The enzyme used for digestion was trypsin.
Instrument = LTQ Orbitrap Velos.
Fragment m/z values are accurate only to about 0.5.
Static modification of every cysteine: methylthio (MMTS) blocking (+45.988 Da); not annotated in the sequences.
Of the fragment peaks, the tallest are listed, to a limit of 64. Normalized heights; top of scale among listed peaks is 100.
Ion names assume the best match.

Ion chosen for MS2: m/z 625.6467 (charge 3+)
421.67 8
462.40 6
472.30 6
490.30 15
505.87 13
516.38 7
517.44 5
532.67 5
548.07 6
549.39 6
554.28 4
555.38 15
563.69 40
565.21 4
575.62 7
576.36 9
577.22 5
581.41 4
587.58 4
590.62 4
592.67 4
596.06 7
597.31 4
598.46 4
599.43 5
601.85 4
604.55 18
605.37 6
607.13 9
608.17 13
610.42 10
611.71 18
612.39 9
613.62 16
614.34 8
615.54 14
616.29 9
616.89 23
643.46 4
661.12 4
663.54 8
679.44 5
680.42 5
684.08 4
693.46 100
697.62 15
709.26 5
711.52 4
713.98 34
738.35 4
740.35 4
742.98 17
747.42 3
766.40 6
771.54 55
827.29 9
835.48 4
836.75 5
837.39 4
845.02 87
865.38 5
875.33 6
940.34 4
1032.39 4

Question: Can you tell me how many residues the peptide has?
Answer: It contains 17 residues.

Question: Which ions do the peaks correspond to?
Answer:
- y9++, 505.87
- y10++, 555.38
- y11++, 611.71
- y12++, 693.46
- y13++, 742.98
- y14++, 771.54
- y15++, 845.02
- y15+++, 563.69
- b5, 490.30
- b7, 766.40
- b8, 865.38
- b12++, 613.62
- b12-H2O++, 604.55

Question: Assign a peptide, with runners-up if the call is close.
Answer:
#1 GEFGVYLVSDGTSKPYR [almost certain]

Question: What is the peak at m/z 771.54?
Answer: m/z: 771.54 | Ion: y14++ | Description: the last 14 residues (GVYLVSDGTSKPYR), charge 2+

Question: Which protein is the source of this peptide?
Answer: Complex I-49kD (BEMITA_LOCUS760, A0A9N9ZZW6), residues 422 to 438.

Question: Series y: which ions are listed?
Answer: y9, y10, y11, y12, y13, y14 and y15.